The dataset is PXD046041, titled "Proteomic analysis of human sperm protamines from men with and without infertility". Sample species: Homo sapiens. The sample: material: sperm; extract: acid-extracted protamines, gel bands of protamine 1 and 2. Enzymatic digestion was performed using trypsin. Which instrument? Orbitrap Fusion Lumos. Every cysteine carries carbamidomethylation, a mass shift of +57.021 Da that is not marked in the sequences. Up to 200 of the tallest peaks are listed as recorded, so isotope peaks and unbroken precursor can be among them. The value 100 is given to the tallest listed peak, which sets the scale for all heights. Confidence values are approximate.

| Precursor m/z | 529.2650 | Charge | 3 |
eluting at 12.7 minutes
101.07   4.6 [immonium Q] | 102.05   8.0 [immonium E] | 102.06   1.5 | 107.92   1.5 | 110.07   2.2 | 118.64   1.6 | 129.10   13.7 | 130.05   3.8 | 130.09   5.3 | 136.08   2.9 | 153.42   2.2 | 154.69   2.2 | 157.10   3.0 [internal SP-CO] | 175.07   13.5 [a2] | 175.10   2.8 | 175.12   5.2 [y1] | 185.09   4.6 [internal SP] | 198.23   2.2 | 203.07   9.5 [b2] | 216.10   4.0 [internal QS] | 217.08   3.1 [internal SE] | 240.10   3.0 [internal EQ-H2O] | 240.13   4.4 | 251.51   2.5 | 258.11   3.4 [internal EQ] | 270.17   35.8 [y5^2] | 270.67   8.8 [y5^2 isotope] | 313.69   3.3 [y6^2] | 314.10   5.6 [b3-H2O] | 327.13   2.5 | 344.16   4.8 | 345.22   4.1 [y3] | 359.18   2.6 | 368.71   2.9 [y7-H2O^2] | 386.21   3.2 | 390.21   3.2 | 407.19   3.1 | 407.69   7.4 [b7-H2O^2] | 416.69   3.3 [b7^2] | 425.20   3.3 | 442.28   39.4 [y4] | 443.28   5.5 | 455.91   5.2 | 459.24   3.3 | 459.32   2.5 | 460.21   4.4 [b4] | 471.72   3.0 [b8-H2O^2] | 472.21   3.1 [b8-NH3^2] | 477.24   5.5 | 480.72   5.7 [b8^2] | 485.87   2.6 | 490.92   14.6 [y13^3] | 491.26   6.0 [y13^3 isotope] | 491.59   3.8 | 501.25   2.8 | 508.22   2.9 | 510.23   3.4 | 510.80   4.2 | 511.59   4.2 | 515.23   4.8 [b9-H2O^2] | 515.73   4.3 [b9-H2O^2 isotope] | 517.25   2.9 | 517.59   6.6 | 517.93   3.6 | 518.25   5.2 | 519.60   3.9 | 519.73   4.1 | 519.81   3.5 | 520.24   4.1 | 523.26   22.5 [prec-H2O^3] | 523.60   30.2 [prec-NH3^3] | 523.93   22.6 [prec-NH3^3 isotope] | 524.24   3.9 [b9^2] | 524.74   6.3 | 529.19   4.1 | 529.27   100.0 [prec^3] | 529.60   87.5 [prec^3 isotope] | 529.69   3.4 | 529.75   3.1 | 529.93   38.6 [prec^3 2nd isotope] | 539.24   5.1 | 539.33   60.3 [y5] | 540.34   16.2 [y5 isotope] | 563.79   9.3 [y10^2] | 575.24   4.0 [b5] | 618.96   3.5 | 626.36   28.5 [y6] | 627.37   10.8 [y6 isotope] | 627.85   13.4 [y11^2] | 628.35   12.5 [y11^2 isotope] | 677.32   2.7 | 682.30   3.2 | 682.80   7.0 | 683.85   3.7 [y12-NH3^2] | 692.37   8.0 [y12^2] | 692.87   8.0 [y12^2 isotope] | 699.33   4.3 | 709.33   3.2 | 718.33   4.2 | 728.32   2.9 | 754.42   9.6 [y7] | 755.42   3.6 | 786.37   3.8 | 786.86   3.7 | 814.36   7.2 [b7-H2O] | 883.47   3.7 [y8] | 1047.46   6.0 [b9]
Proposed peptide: DSEKN(deam)KEQSPPGLR
Probability: 0.99
Mods: deamidation on N5 | Formula: C65H108N20O26 | Calculated mass: 1584.7744 Da | Mass error: -0.8 ppm | Intensity explained: 77% | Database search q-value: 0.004 | Stretches of unproven order: G12-L13